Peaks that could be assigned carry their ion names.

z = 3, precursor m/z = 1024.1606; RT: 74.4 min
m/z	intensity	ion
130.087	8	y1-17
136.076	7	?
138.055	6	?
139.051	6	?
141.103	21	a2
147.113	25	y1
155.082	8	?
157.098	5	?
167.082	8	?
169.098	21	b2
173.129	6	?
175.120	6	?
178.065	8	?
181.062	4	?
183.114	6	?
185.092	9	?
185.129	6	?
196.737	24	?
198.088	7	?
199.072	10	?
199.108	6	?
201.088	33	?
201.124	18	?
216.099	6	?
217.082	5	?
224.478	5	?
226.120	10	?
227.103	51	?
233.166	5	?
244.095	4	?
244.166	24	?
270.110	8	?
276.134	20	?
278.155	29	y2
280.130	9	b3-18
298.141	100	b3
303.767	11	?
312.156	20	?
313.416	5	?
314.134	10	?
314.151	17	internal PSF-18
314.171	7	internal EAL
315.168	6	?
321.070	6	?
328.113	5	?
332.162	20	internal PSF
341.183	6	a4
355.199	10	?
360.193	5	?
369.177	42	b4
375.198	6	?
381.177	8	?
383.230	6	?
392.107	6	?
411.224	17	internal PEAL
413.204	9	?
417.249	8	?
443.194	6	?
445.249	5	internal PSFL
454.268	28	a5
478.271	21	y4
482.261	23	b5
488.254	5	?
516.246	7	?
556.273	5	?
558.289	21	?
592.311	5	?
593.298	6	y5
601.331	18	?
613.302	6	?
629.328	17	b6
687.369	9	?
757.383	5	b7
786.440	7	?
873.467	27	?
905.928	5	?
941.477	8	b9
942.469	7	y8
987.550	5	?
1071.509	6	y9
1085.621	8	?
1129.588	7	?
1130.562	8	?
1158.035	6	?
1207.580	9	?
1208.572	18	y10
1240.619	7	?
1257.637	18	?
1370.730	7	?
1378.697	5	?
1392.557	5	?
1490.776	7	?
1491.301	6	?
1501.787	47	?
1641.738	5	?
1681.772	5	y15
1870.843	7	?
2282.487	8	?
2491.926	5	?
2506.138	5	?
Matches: {"APEALFQPSFLGMESSGIHETTFN(deam)SIMK": 0.95}
PTMs: deamidation on N24
Monoisotopic mass: 3069.4464 Da
Error: +4.4 ppm
Backbone bonds with an ion: 15 of 27
Residues whose order the peaks leave open: A1-P2, P8-S9, F10-M13, E14-I18, T21-F23, S25-I26

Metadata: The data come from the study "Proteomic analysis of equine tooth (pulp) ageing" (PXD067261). The specimen is from Equus caballus. Sample details: material: dental pulp of cheek tooth; extract: guanidine hydrochloride extract. The digestion used trypsin. The data come from Q Exactive HF.